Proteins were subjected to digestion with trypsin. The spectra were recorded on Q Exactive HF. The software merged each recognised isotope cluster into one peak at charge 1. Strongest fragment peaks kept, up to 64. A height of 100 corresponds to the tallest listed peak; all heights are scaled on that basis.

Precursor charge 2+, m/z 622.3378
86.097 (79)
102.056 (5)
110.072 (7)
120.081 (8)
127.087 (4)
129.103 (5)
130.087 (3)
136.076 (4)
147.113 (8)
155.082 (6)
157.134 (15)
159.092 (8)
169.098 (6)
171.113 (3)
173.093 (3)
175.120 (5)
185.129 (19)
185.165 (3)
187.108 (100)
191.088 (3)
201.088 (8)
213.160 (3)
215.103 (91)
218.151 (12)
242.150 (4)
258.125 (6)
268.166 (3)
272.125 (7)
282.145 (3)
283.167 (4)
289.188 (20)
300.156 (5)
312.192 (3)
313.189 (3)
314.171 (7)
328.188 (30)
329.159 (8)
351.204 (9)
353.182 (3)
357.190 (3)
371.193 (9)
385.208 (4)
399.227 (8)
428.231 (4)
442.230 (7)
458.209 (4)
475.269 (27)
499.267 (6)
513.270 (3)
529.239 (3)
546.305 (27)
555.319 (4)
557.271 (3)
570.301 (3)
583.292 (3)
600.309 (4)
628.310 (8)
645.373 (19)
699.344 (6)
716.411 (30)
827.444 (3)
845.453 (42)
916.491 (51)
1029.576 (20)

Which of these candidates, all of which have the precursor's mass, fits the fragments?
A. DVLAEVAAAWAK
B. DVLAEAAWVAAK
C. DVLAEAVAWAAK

C - DVLAEAVAWAAK.

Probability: 0.99
Peak annotations: 86.097 is Imm-L/I | 102.056 is Imm-E | 129.103 is y1-H2O | 130.087 is y1-NH3 | 147.113 is y1 | 157.134 is internal LA-CO | 159.092 is Imm-W | 171.113 is internal AV | 173.093 is internal AE-CO | 185.129 is internal LA | 185.165 is internal VL-CO | 187.108 is a2 | 201.088 is internal AE | 213.160 is internal VL | 215.103 is b2 | 218.151 is y2 | 242.150 is internal AVA | 258.125 is internal AW | 272.125 is internal AEA | 282.145 is internal EAV-H2O | 289.188 is y3 | 300.156 is internal EAV | 314.171 is internal LAE | 328.188 is b3 | 329.159 is internal AWA | 357.190 is internal VAW | 371.193 is internal AEAV | 385.208 is internal LAEA | 399.227 is b4 | 428.231 is internal AVAW | 475.269 is y4 | 546.305 is y5 | 645.373 is y6 | 716.411 is y7 | 827.444 is y8-H2O | 845.453 is y8 | 916.491 is y9 | 1029.576 is y10